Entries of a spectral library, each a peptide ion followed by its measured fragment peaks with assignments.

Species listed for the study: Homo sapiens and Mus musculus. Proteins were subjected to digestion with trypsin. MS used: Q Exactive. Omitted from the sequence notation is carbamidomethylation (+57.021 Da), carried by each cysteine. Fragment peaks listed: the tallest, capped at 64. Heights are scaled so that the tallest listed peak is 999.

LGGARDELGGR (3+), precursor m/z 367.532
84.081 16
86.097 612 "immonium L/I"
112.087 20 "immonium R-NH3"
115.087 13
129.102 24
130.086 13
143.118 27 "a2"
158.092 28 "y1-NH3"
171.112 38 "b2"
175.120 36 "y1"
201.034 10
248.160 13
264.988 22
268.038 13
272.135 13 "y3-NH3"
289.161 44 "y3"
324.001 36
402.245 35 "y4"
457.214 24
465.741 208 "y9++"
485.246 18 "y10-H2O++"
485.739 50 "y10-NH3++"
494.251 999 "y10++"
531.286 19 "y5"
533.306 15
586.256 25
646.315 28 "y6"
699.342 19 "b7"
756.362 12
785.389 11 "y7-NH3"
813.390 11
Estimated confidence: firm

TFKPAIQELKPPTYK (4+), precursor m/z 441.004
129.102 999 "y1-H2O"
130.086 76 "y1-NH3"
136.076 100 "immonium Y"
141.102 48
147.112 88 "y1"
169.097 141
212.041 100
220.925 109
221.128 244 "a2"
242.186 52
249.122 34 "b2"
258.107 48
259.908 75
262.918 55
270.941 145
272.957 80
276.170 41
277.918 46
282.181 65 "internal PAI"
286.936 37
296.161 35 "internal PPT"
297.192 71 "internal KPA"
301.918 63
302.912 174
303.168 64 "y5++"
305.937 133
310.175 77 "y2"
311.944 68
313.960 37
315.703 72
320.924 249
326.913 36
328.924 182
331.970 73
344.924 191
346.939 134
362.934 134
364.949 235
378.042 38
378.911 259
381.954 33
382.280 55
396.921 262
397.930 29
410.277 31 "internal KPAI"
411.224 39 "y3"
414.932 29
459.223 32 "internal PPTY"
477.234 70
479.274 53 "y8-H2O++"
490.266 30 "y4-H2O"
508.275 95 "y4"
527.299 49 "b5-H2O"
543.304 74 "y9-H2O++"
543.798 109 "y9-NH3++"
545.308 179 "b5"
587.319 59 "y5-H2O"
605.329 591 "y5"
658.393 44 "b6"
692.896 112 "y12++"
733.421 68 "y6"
846.506 40 "y7"
975.544 41 "y8"
1103.611 29 "y9"
Estimated confidence: firm

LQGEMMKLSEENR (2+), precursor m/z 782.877
118.339 50
129.102 999
131.118 134
147.112 85
175.119 135 "y1"
176.020 92
178.053 326
182.870 50
185.128 53
192.999 47
210.025 970
242.149 211 "b2"
242.186 156
254.151 99
257.197 98
260.196 94
274.233 53
361.243 220
428.213 74 "b4"
489.339 73
528.347 95
548.227 50
585.884 66
634.279 161 "y5"
646.883 139
652.859 69
662.306 184 "y11++"
662.799 66
703.429 70
709.409 136
709.907 209
717.324 66 "y12-H2O++"
717.819 93 "y12-NH3++"
747.361 213 "y6"
764.943 66
765.357 93
773.452 158
773.946 169
777.376 83
875.459 199 "y7"
892.487 597
1006.505 197 "y8"
1007.481 84
1036.562 327
1075.571 67
1137.530 99 "y9"
1138.551 99
1164.665 208
1323.601 263 "y11"
1509.034 65
Estimated confidence: firm